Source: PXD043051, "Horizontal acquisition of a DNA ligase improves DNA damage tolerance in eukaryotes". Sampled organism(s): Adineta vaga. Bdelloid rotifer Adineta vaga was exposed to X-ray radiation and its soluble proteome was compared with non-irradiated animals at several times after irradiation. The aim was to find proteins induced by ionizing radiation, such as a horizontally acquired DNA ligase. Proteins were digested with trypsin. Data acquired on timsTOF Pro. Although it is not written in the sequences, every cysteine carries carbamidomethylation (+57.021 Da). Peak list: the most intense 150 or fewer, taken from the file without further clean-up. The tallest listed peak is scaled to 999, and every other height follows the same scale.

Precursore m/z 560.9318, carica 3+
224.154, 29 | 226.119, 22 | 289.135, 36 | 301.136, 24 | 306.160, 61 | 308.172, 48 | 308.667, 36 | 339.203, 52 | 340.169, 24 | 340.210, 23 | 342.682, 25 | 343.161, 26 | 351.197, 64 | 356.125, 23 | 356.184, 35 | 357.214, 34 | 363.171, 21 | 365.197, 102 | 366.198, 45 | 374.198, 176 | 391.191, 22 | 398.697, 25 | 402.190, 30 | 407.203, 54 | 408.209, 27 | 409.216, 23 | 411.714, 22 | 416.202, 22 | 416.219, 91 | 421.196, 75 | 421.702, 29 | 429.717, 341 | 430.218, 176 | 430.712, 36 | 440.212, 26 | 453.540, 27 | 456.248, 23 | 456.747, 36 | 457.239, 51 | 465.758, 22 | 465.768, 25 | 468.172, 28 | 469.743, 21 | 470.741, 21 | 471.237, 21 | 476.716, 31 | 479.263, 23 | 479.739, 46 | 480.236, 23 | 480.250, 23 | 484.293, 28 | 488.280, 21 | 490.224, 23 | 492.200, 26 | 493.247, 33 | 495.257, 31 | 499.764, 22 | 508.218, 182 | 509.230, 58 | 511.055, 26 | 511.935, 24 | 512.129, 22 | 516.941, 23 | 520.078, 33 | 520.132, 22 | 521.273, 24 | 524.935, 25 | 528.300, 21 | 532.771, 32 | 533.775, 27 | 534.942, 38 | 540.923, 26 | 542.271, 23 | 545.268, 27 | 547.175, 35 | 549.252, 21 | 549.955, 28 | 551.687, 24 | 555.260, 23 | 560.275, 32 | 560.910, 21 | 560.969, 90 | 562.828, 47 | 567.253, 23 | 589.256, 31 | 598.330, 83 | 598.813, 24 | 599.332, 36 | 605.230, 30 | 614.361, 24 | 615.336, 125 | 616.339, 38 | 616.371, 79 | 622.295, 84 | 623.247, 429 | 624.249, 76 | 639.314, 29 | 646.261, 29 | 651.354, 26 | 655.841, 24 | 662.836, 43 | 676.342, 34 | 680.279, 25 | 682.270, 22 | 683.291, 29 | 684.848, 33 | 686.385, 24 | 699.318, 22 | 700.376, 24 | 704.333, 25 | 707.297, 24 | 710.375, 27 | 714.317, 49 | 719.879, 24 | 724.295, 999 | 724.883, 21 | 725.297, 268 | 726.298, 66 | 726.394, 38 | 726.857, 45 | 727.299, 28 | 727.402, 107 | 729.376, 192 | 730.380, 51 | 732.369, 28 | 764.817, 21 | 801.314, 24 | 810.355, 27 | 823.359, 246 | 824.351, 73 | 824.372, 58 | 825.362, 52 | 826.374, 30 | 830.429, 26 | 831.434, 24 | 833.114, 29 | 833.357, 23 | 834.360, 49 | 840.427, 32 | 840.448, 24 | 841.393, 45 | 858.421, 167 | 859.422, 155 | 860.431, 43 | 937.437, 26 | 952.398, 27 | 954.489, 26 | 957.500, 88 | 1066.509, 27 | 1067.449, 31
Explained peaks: {"724.295": "y6", "623.247": "y5", "429.717": "b7++", "725.297": "y6 13C", "823.359": "y7", "729.376": "b6", "508.218": "y4", "374.198": "b3", "430.218": "b7++ 13C", "858.421": "b7", "859.422": "b7 13C", "615.336": "b5", "365.197": "b6++", "957.500": "b8", "622.295": "b11-NH3++", "624.249": "y5 13C", "421.196": "b7-NH3++", "726.298": "y6 13C2", "306.160": "y2", "730.380": "b6 13C", "714.317": "y12-NH3++", "308.172": "b5++", "841.393": "b7-NH3", "860.431": "b7 13C2", "616.339": "b5 13C", "289.135": "y2-NH3", "356.184": "b3-H2O", "840.427": "b7-H2O", "605.230": "y5-H2O", "421.702": "b7-NH3++ 13C", "727.299": "y6 13C3", "952.398": "y8", "343.161": "int NEV", "830.429": "a7", "831.434": "a7 13C", "555.260": "p-NH3+++"}
Shortlist:
1. VHHLQNEVTDSDMR - 99%
Modified residues: none; Molecular formula: C68H109N23O25S; Monoisotopic mass: 1679.7686 Da; Bonds covered: 8 of 13; Neutral mass: 1679.774 Da